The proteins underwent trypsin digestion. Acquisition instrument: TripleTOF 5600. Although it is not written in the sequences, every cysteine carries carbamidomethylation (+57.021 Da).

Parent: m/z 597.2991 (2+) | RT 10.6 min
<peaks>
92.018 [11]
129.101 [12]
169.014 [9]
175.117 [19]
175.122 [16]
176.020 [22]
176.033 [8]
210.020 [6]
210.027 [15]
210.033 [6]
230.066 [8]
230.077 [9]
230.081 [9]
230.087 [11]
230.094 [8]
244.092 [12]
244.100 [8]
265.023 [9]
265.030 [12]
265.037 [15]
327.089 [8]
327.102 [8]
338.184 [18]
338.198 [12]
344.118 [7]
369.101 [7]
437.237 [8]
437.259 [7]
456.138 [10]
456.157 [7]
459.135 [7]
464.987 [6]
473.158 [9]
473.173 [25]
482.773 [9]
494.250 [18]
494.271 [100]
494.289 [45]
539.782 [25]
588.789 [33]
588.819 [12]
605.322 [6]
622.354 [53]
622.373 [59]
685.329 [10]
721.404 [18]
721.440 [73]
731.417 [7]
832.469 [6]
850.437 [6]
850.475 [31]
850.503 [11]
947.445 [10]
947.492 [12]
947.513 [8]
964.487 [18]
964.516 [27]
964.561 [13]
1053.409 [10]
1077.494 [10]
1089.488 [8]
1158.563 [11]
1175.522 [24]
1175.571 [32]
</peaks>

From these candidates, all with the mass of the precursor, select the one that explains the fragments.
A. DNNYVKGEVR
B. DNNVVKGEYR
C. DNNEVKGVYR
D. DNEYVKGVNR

Result: C, DNNEVKGVYR. Totals of matched b and y ions: 7 for A, 8 for B, 13 for C and 5 for D.

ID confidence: 0.99
Ion assignments:
* 175.12 = y(1)
* 230.08 = b(2)
* 244.09 = int(NE)
* 327.09 = b(3)-NH3
* 338.18 = y(2)
* 344.12 = b(3)
* 437.26 = y(3)
* 456.14 = b(4)-NH3
* 473.16 = b(4)
* 482.77 = y(8)^2+
* 494.27 = y(4)
* 539.78 = y(9)^2+
* 588.79 = prec-NH3^2+
* 622.37 = y(5)
* 721.44 = y(6)
* 832.47 = y(7)-H2O
* 850.48 = y(7)
* 947.49 = y(8)-NH3
* 964.52 = y(8)